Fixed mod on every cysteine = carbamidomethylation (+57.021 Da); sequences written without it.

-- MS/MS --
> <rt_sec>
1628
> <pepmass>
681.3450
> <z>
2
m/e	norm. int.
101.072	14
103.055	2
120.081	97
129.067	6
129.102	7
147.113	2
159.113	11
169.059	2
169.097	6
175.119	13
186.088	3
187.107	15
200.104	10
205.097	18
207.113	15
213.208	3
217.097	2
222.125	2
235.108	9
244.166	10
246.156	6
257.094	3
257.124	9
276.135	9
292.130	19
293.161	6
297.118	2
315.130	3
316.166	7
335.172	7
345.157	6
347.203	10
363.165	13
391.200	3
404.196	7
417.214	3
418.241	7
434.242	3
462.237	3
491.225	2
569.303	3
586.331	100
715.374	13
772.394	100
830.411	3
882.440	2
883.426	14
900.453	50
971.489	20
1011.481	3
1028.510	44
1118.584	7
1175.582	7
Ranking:
- VSFGAQGEPAATAR [very strong]
Mods: none
Formula: C58H92N18O20
Theoretical neutral mass: 1360.6735 Da
Precursor error: +1.4 ppm
Share of listed intensity explained: 91%
Backbone bonds with an ion: 11 of 13
Measured neutral mass: 1360.675 Da
Order taken from the database: V1-S2, P9-A10
Annotated peaks: y1 +R (175.119) | y2 +A (246.156) | y3 +T (347.203) | y4 +A (418.241) | y6 +PA (586.331) | y7 +E (715.374) | y8 +G (772.394) | y9 +Q (900.453) | y10 +A (971.489) | y11 +G (1028.510) | y12 +F (1175.582) | b2 +VS (187.107) | b4 +FG (391.200) | b5 +A (462.237) | y6-NH3 (569.303) | y9-H2O (882.440) | y9-NH3 (883.426) | y11-NH3 (1011.481) | b2-H2O (169.097) | b3-H2O (316.166) | a2 (159.113) | a5 (434.242) | int. GA (129.067) | int. QG (186.088) | int. AQ (200.104) | int. FG (205.097) | int. SF-CO (207.113) | int. SF-H2O (217.097) | int. SF (235.108) | int. GAQ (257.124) | int. FGA (276.135) | int. SFG (292.130) | int. QGE-H2O (297.118) | int. QGE (315.130) | int. SFGA (363.165) | int. FGAQ (404.196) | imm Q (101.072) | imm F (120.081)

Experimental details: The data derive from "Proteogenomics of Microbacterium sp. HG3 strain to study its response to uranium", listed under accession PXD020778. This sample is of Microbacterium sp. origin. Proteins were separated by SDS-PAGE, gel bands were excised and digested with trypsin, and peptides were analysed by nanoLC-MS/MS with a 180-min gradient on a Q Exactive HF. Sample conditions: strain: HG3. Digestion protease: trypsin. Recorded on Q Exactive HF.